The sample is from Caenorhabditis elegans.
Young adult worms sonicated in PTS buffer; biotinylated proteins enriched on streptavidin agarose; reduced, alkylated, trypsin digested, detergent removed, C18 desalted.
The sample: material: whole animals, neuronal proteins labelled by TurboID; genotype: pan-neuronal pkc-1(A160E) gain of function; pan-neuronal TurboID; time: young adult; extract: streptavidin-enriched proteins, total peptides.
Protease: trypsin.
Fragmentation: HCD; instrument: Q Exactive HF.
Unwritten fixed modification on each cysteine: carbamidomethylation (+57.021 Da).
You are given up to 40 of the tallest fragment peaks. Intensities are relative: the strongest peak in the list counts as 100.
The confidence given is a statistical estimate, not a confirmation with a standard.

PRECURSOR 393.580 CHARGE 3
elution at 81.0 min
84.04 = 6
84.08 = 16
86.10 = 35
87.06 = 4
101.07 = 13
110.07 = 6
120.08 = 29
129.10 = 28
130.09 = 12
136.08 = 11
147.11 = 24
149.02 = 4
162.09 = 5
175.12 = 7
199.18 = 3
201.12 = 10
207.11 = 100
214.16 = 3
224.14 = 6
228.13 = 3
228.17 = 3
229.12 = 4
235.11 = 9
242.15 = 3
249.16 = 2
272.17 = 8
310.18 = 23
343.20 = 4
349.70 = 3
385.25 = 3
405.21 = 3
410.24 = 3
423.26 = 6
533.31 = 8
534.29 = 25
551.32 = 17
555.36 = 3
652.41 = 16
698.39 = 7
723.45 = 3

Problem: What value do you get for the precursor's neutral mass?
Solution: The neutral mass is 1177.718 Da, from (m/z − 1.00728) × 3.

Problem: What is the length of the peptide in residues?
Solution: It has 11 residues.

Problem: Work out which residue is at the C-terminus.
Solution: R, that is, arginine.

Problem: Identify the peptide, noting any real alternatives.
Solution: VEVKAPGIIPR
Est. probability: 0.99

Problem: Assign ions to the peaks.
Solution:
immonium E-H2O	84.04
immonium K-NH3	84.08
immonium L/I	86.10
y1	175.12
a2	201.12
b2	229.12
y2	272.17
b3-H2O	310.18
y3	385.25
y5	555.36
y6	652.41
y7	723.45

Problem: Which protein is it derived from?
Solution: ATP synthase subunit alpha, mitochondrial (atp-1, Q9XXK1), residues 157 to 167.

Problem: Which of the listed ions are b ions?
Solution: b2.